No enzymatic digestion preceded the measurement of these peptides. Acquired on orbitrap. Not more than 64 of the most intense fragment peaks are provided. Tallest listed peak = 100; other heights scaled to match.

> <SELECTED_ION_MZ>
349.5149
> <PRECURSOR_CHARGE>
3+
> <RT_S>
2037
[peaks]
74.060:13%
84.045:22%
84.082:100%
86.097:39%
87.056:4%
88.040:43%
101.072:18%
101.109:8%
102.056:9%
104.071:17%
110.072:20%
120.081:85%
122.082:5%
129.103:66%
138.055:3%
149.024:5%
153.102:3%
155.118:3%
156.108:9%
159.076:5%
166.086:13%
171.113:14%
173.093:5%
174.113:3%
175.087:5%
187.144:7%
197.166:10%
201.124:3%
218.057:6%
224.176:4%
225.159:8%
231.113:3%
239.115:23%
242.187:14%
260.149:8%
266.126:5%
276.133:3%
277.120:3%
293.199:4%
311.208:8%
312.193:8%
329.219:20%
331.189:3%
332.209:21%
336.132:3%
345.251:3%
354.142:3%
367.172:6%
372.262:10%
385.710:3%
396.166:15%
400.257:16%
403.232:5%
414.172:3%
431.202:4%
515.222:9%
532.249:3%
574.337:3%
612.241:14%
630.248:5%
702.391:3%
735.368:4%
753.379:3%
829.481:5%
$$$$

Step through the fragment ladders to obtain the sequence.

Precursor m/z 349.5149 at 3+ works out to 1045.523 Da neutral mass.

Beginning at water plus a proton (19.018), read the y ions from the C-terminus:
y1 166.086: +147.068 = F
y3 431.202: +265.116 = maybe H + Q; order not shown
y4 532.249: +101.047 = T
Last y ion to MH+: 514.28 = a gap that this step does not resolve

We read the b series from the N-terminus, starting from a proton (1.007):
b2 242.187: +241.180 = maybe K + L/I; order not shown
b3 329.219: +87.032 = S
b4 400.257: +71.038 = A
b? 753.379: +353.122 = a gap that this step does not resolve
Last b ion to whole peptide (MH+, less water): 275.14 = maybe F + Q, or K + M(+15.99); order not shown

Between the cleavages of b 400.257 and y 532.249, by the precursor mass: 115.03 = D
Between the cleavages of b 753.379 and y 431.202, by the precursor mass: 137.04 = H
Between the cleavages of b 753.379 and y 166.086, by the precursor mass: 128.07 = Q

From these steps alone: [gap 241.180]SADTHQF.

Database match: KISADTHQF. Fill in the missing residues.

241.180: KI, 241.179 by calculation
The peptide's calculated mass is 1045.519 Da.

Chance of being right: 99%
Fragment assignments: 74.060 is immonium T, 84.045 is immonium Q-17, 84.082 is immonium K-17, 86.097 is immonium L/I, 88.040 is immonium D, 101.072 is immonium Q, 101.109 is a(1), 110.072 is immonium H, 120.081 is immonium F, 156.108 is b(3)-18^2+, 166.086 is y(1), 224.176 is b(2)-18, 225.159 is b(2)-17, 242.187 is b(2), 276.133 is y(2)-18, 277.120 is y(2)-17, 311.208 is b(3)-18, 312.193 is b(3)-17, 329.219 is b(3), 336.132 is internal-DTH-18, 354.142 is internal-DTH, 367.172 is internal-THQ, 372.262 is a(4), 400.257 is b(4), 414.172 is y(3)-17, 431.202 is y(3), 515.222 is y(4)-17, 532.249 is y(4), 630.248 is y(5)-17, 735.368 is b(7)-18, 753.379 is b(7)